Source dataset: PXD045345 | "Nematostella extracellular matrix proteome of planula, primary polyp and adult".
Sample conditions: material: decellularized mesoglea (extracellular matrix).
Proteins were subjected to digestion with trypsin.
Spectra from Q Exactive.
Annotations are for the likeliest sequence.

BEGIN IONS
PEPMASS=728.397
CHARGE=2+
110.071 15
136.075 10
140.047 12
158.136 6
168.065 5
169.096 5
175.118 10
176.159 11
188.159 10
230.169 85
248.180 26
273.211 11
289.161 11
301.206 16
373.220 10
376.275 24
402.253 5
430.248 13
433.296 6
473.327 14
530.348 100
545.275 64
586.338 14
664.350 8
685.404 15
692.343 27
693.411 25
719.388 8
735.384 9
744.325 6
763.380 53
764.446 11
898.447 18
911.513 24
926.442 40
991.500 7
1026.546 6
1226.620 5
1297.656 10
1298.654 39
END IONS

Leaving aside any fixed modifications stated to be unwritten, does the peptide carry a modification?
Yes, modified as follows: a TMT 6/10/11-plex tag on the N-terminus and a TMT 6/10/11-plex tag on K9.

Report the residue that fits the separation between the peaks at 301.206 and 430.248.
The distance between the peaks is 129.042, which fits the residue mass of glutamate (E), 129.043.

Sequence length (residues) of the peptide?
The peptide is 9 residues long.

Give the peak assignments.
376.275 y1 +K(+229.16), 433.296 y2 +G, 530.348 y3 +P, 693.411 y4 +Y, 764.446 y5 +A, 911.513 y6 +F, 1026.546 y7 +D, 301.206 b1 +(+229.16)-A, 430.248 b2 +E, 545.275 b3 +D, 692.343 b4 +F, 763.380 b5 +A, 926.442 b6 +Y, 273.211 a1, 402.253 a2, 664.350 a4, 735.384 a5, 898.447 a6, 719.388 p-H2O²⁺, 136.075 Y immonium, 230.169 whole tag

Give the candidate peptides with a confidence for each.
(+229.16)-AEDFAYPGK(+229.16)
Estimated confidence: 0.99

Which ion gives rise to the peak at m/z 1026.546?
The ion y7 gives the peak at m/z 1026.546; it corresponds to the last 7 residues (DFAYPGK), charge 1+.

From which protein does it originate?
Integrin alpha-2 domain-containing protein (NEMVEDRAFT_v1g196726, A7RG71), residues 650 to 658.

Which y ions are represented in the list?
y1, y2, y3, y4, y5, y6 and y7.